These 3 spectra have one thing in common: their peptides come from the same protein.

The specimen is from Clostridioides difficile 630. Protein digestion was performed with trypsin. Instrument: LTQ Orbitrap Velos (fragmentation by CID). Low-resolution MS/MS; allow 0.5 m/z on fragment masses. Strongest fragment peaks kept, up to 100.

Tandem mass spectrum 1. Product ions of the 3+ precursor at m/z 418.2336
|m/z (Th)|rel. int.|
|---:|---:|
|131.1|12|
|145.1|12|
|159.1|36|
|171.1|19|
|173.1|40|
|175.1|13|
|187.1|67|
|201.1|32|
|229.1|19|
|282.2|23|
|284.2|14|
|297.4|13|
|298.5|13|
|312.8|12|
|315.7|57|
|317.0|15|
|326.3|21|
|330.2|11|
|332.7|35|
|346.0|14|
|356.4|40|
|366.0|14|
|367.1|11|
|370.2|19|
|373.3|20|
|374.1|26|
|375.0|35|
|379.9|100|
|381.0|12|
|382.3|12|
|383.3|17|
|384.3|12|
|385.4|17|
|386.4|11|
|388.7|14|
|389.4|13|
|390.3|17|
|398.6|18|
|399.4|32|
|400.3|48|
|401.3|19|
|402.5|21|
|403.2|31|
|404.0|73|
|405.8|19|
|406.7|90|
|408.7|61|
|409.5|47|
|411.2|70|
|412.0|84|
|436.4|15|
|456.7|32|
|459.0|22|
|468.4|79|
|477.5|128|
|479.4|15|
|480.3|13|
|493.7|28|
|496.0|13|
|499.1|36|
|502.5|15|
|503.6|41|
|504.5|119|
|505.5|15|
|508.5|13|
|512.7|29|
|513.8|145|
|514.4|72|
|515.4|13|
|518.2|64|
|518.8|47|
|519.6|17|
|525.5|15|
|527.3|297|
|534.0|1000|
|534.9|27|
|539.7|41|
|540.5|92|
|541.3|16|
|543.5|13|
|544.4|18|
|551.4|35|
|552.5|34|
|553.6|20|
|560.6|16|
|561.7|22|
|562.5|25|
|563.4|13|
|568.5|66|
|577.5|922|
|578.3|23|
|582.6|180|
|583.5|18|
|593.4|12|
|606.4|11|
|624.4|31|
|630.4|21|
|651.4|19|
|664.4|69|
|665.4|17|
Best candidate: VSIEQLHEVAK - 0.95
Fragment ions: 477.5 y8(2+), 534.0 y9(2+), 577.5 y10(2+), 187.1 b2

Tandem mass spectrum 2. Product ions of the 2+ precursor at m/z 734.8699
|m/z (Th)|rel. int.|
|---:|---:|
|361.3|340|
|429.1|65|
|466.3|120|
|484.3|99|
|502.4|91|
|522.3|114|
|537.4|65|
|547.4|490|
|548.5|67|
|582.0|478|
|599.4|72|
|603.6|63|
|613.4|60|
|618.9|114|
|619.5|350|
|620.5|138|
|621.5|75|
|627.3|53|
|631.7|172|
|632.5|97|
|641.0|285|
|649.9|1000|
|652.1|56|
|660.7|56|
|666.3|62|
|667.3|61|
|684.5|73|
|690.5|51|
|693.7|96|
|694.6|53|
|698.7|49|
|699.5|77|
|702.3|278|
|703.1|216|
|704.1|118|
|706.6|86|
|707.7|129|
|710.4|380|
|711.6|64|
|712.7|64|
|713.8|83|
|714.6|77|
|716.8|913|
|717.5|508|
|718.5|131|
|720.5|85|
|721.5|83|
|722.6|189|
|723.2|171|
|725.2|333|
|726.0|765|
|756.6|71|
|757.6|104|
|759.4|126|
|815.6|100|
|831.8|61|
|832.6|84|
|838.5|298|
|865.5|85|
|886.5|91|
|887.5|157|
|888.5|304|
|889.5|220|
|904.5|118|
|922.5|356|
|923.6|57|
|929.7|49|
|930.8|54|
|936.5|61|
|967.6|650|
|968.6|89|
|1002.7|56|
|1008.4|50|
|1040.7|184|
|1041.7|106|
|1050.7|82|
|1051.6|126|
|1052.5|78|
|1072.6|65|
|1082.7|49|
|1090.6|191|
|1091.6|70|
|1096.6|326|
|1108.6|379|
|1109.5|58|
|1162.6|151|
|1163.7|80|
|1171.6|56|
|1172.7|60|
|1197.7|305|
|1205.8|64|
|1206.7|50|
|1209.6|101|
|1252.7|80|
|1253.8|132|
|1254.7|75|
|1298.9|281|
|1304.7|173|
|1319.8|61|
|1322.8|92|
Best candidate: AVTTEEQYWTIK - 0.99
Fragment ions: 361.3 y3, 547.4 y4, 710.4 y5, 838.5 y6, 967.6 y7, 1096.6 y8, 1197.7 y9, 599.4 y9(2+), 649.9 y10(2+), 699.5 y11(2+), 502.4 b5, 759.4 b7, 922.5 b8, 1108.6 b9, 1209.6 b10, 1322.8 b11, 484.3 b5-H2O, 613.4 b6-H2O, 904.5 b8-H2O, 1090.6 b9-H2O, 1304.7 b11-H2O, 726.0 precursor-H2O(2+), 548.5 y4 iso1, 711.6 y5 iso1, 923.6 b8 iso1, 968.6 y7 iso1, 1109.5 b9 iso1

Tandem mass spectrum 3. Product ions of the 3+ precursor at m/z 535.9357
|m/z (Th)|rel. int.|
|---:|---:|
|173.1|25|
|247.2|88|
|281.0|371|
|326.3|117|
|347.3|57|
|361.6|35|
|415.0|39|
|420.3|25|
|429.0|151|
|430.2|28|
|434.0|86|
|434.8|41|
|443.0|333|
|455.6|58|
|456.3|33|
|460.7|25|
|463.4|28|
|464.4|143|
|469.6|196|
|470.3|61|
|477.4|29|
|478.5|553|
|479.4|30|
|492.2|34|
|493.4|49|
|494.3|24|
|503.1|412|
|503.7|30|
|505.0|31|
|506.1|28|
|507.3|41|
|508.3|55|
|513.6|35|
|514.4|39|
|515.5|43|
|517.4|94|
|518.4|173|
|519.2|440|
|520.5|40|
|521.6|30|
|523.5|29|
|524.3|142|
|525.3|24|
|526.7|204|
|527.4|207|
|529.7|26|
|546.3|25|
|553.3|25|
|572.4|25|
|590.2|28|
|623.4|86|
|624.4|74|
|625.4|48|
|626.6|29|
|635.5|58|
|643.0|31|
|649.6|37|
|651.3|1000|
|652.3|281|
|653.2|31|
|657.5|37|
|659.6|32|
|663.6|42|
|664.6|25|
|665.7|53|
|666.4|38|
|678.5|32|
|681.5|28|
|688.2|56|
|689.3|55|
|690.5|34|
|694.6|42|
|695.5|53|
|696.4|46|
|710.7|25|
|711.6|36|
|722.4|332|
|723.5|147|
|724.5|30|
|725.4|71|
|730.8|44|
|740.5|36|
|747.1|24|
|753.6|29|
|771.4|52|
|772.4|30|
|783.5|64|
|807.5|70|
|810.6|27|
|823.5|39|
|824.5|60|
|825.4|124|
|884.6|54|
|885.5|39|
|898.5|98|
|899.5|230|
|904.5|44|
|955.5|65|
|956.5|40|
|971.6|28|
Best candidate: IHYVGSNLAPDYEK - 0.99
Fragment ions: 651.3 y5, 326.3 y5(2+), 722.4 y6, 519.2 y9(2+), 771.4 b7, 884.6 b8, 443.0 b8(2+), 955.5 b9, 478.5 b9(2+), 526.7 b10(2+), 434.0 b8-H2O(2+), 652.3 y5 iso1, 723.5 y6 iso1, 772.4 b7 iso1, 885.5 b8 iso1, 956.5 b9 iso1

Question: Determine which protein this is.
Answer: ABC-type transport system, iron-family extracellular solute-binding protein (CD630_29990, Q184J0).

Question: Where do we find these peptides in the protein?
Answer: AVTTEEQYWTIK (122-133), IHYVGSNLAPDYEK (144-157), VSIEQLHEVAK (289-299).

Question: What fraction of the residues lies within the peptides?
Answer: The peptides cover 37 of the 379 residues, i.e. 10%.